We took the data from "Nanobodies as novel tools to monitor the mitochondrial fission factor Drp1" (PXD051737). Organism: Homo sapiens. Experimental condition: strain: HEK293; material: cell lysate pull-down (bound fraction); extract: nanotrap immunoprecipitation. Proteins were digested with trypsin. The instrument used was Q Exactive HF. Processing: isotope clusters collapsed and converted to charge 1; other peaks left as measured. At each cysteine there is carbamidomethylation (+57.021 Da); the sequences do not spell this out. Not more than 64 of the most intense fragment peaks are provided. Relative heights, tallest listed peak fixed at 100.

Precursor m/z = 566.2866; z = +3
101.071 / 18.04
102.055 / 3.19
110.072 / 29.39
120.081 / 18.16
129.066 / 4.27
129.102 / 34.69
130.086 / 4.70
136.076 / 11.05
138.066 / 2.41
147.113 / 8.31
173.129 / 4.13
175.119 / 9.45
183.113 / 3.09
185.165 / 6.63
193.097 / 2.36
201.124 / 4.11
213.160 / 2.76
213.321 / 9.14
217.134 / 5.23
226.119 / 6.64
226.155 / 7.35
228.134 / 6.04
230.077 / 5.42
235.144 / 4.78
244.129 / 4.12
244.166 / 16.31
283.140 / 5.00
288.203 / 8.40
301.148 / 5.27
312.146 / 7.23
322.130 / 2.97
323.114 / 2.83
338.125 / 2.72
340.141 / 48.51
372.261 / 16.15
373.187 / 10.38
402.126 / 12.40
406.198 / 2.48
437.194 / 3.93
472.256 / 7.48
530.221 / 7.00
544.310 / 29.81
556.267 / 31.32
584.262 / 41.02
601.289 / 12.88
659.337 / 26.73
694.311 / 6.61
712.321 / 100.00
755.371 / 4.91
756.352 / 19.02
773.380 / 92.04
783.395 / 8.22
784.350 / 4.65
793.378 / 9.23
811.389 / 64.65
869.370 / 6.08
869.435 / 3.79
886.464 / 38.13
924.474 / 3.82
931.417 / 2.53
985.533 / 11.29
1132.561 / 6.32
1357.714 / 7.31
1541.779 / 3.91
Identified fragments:
mz,ion
175.119,y1 +R
288.203,y2 +L
811.389,y6
406.198,y6++
924.474,y7 +L
773.380,b6
886.464,b7 +L
793.378,y6-H2O
120.081,b2-H2O++
755.371,b6-H2O
869.435,b7-NH3
101.071,a1
102.055,E immonium
136.076,Y immonium
Peptide: QKPYQQLESFCLR
Confidence: unlikely, 30%
Next best: ELRSDASHKENVSPK (unlikely, 15%)
More than one peptide fits the precursor and some of the fragments.
Neutral mass: 1695.838 Da